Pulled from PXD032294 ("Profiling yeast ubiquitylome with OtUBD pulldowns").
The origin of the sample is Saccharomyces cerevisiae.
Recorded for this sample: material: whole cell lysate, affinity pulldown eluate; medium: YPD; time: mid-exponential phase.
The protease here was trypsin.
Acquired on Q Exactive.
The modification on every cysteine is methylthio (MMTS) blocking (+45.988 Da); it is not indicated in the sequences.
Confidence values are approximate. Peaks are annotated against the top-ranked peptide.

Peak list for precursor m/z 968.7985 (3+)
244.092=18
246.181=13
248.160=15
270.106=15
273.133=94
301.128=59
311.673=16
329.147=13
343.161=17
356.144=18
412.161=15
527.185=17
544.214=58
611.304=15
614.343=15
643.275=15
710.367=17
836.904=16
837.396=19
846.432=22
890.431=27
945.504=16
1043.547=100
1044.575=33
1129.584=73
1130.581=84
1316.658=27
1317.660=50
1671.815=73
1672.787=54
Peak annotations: 248.160 y2 +TK | 611.304 y5 +YEA | 710.367 y6 +V | 1043.547 y9 +PHV | 1130.581 y10 +S | 1316.658 y11 +W | 301.128 b2 +NW | 544.214 b4 +QD | 643.275 b5 +V | 412.161 b3-NH3 | 527.185 b4-NH3 | 273.133 a2 | 244.092 internal QD | 343.161 internal QDV | 356.144 internal PEE
Best match: NWQDVIYVTNPEEWSPHVVYEATK
Certainty: 90%
Mods: none
Formula: C134H190N32O41
Mass error: -1.0 ppm
Intensity explained: 56%
Bond coverage: 9 of 23
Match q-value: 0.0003
From protein: Essential nuclear protein 1 (ENP1, P38333)
Residues: 241-264
Organism: Saccharomyces cerevisiae